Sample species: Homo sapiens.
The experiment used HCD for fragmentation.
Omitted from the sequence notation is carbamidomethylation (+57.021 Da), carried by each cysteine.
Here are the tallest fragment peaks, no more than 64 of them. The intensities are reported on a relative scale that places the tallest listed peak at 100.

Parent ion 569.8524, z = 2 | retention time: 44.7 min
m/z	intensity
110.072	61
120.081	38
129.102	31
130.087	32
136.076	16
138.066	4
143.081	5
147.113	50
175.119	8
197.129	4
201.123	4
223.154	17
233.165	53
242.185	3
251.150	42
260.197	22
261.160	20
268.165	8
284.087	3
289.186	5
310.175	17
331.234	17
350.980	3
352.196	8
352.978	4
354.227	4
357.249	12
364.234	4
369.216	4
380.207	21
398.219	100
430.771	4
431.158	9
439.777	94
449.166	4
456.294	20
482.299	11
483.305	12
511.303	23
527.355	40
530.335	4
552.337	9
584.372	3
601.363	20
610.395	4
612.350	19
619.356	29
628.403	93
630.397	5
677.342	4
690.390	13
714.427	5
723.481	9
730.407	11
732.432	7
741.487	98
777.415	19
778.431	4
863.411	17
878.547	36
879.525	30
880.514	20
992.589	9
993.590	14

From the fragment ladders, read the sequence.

The precursor ion (m/z 569.8524, charge 2+) has a neutral mass of 1137.690 Da.

The y series is read from the C-terminus and starts from water plus a proton (19.018):
y1 147.113: +128.095 = K
y2 260.197: +113.084 = L/I
y3 331.234: +71.037 = A
y5 527.355: +196.121 = a mass that would fit P + V
y6 628.403: +101.048 = T
y7 741.487: +113.084 = L/I
y8 878.547: +137.060 = H
The gap from the last y ion to the whole peptide (MH+) is 260.15, which corresponds to a mass that would fit F + L/I

b series, N-terminal end first, starting from the mass of a proton (1.007):
b2 261.160: +260.153 = a mass that would fit F + L/I
b3 398.219: +137.059 = H
b4 511.303: +113.084 = L/I
b5 612.350: +101.047 = T
b? 992.589: +380.239 = a gap, not read here
Last b ion to whole peptide (MH+, less water): 128.10 = K

So far the sequence reads (260.153 Da)HLT(196.121 Da)ALK, with masses in place of the unread parts. Read L as L or I.

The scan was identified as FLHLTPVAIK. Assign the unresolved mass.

260.153 Da is FL, whose residues add up to 260.152.
196.121 Da is PV, whose residues add up to 196.121.
The peptide's calculated mass is 1137.691 Da.

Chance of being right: 99%
Peak identities: 147.113 [y1], 260.197 [y2], 331.234 [y3], 527.355 [y5], 628.403 [y6], 741.487 [y7], 878.547 [y8], 439.777 [y8²⁺], 261.160 [b2], 398.219 [b3], 511.303 [b4], 612.350 [b5], 992.589 [b9], 129.102 [y1-H2O], 130.087 [y1-NH3], 242.185 [y2-H2O], 610.395 [y6-H2O], 723.481 [y7-H2O], 430.771 [y8-H2O²⁺], 380.207 [b3-H2O], 233.165 [a2], 483.305 [a4], 197.129 [int. PV], 223.154 [int. LH-CO], 251.150 [int. LH], 268.165 [int. PVA], 352.196 [int. HLT], 364.234 [int. LHL], 369.216 [int. TPVA], 110.072 [H immonium], 120.081 [F immonium]